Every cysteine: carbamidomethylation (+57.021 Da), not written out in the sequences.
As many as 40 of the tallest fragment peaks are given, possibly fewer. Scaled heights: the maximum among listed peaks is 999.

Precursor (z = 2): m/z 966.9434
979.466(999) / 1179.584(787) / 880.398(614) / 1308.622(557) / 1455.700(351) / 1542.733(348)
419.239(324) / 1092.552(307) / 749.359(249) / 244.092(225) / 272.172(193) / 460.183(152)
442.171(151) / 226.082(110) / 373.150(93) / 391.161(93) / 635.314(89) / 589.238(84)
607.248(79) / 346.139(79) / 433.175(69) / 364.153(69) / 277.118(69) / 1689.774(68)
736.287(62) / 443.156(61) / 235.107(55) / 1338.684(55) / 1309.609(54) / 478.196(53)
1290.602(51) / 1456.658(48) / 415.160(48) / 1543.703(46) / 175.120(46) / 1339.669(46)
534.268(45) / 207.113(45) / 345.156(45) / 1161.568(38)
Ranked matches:
- ENFSFESIVMNTDFPR	confident, 99%
Chemical formula: C86H125N21O28S
Precursor mass error: -0.1 ppm
Matched intensity: 89%
Source protein: Amidase domain-containing protein (SMACR_00502, A0A8S9A442)
Taxon: Sordaria macrospora
Measured neutral mass: 1931.872 Da
Order taken from the database: E1-N2
Peak labels:
979.466: y8
1179.584: y10
880.398: y7
1308.622: y11
1455.700: y12
1542.733: y13
419.239: y3
1092.552: y9
749.359: y6
244.092: b2
272.172: y2
460.183: b4-H2O
226.082: b2-H2O
373.150: b3-H2O
391.161: b3
635.314: y5
607.248: b5-H2O
346.139: internal-SFE-H2O
364.153: internal-SFE
277.118: internal-FE
736.287: b6-H2O
235.107: internal-FS
478.196: b4
1290.602: y11-H2O
175.120: y1
534.268: y4
207.113: internal-FS-CO
1161.568: y10-H2O

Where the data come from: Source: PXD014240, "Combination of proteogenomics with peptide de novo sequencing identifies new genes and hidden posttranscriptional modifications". The sample was prepared from Sordaria macrospora. Conditions of this sample: strain: R19027 (wild type); genotype: wild type; genome: PRJNA391581; material: mycelium; time: 7 days; medium: BMM liquid medium; method: trypsin digestion, pH 8. Peptides were generated by digestion with trypsin.